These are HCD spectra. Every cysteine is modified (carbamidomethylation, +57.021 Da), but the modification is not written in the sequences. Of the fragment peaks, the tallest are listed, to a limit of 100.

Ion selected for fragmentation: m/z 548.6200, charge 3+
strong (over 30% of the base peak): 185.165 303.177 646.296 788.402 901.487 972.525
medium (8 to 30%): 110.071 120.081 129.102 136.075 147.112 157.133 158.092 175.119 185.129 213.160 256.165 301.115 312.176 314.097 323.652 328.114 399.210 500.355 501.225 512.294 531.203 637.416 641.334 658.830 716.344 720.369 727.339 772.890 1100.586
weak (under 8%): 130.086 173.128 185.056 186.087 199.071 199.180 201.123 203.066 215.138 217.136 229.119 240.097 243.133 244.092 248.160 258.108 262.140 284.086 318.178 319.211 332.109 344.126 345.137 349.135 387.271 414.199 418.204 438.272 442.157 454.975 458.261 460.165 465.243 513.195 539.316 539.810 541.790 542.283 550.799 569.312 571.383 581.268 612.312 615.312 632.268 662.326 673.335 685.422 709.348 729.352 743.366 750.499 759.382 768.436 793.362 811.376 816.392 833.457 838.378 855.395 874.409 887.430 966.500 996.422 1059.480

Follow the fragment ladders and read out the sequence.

A precursor at m/z 548.6200 with charge 3+ means a neutral mass of 1642.838 Da.

We read the y series from the C-terminus, starting from water plus a proton (19.018):
y1 175.119: +156.101 = R
y2 312.176: +137.057 = H
y3 399.210: +87.034 = S
y4 512.294: +113.084 = L/I
y5 641.334: +129.040 = E
y6 788.402: +147.068 = F
y7 901.487: +113.085 = L/I
y8 972.525: +71.038 = A
y9 1100.586: +128.061 = Q
From the final y ion to the whole peptide (MH+): 543.26 = a stretch of undetermined residues

The b series goes from the N-terminus, and its starting value is a proton (1.007):
b2 213.160: +212.153 = a gap (could be L/I + V, in either order)
b(n) 743.366: +530.206 = a stretch of undetermined residues

The complement of y 1100.586 lies 331.11 from b 213.160: a stretch of undetermined residues

Putting the steps together: <gap 212.153><gap 331.11>QALFELSHR. This is not a full sequence. Any L could be I.

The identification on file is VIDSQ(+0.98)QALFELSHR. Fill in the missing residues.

- VI: calculated 212.152, observed 212.153
- DSQ(+0.98): calculated 331.102, observed 331.11
The whole peptide comes to 1642.831 Da, against 1642.838 measured.

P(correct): 90%
Assigned peaks: {"185.165": "a2", "788.402": "y6", "901.487": "y7", "972.525": "y8", "641.334": "y5", "120.081": "Imm-F", "157.133": "int AL-CO", "716.344": "y12 2+", "175.119": "y1", "512.294": "y4", "185.129": "int AL", "213.160": "b2", "399.210": "y3", "110.071": "Imm-H", "314.097": "int DSQ(+0.98)-H2O", "1100.586": "y9", "658.830": "y11 2+", "158.092": "y1-NH3", "312.176": "y2", "772.890": "y13 2+", "215.138": "int EL-CO", "201.123": "int LS", "542.283": "y9-NH3 2+", "258.108": "int Q(+0.98)Q", "229.119": "int ID", "173.128": "int LS-CO", "332.109": "int DSQ(+0.98)", "541.790": "y9-H2O 2+", "203.066": "int DS", "243.133": "int EL", "615.312": "y10 2+", "460.165": "int DSQ(+0.98)Q", "345.137": "int SQ(+0.98)Q", "550.799": "y9 2+", "743.366": "b7", "185.056": "int DS-H2O"}